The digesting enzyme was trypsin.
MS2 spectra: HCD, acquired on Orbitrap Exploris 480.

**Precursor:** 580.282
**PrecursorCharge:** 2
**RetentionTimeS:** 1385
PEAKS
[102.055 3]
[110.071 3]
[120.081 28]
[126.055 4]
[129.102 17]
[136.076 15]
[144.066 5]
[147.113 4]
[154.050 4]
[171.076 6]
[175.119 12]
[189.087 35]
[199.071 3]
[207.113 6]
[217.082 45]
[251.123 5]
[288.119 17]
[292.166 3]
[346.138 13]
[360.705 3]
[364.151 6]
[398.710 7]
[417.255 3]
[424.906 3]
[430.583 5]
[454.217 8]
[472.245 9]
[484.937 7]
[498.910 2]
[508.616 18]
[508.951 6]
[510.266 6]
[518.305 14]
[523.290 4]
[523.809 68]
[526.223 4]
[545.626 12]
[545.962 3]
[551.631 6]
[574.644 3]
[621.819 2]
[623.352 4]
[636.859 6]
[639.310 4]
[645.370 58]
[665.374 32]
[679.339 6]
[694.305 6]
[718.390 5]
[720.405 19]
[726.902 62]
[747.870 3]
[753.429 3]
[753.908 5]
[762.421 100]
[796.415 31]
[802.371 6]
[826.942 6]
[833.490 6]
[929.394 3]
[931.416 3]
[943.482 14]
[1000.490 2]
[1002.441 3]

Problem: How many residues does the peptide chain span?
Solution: Its length is 9 residues.

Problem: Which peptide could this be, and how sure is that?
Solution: DTFMFTNKR
Conf.: high

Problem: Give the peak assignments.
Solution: imm. F (120.08), y1 (175.12), a2 (189.09), b2-H2O (199.07), b2 (217.08), b3-H2O (346.14), b3 (364.15), y6 2+ (398.71), y3 (417.26), y7 2+ (472.25), y4 (518.31), y5 (665.37), y6 (796.42), y7 (943.48)
Apparently also in the isolation window: SEAYKDGRIPLSTFR (3+, m/z 580.64): b3 (288.12), y4 (510.27), y5 (623.35), b6 (694.31), y6 (720.41), y7 (833.49)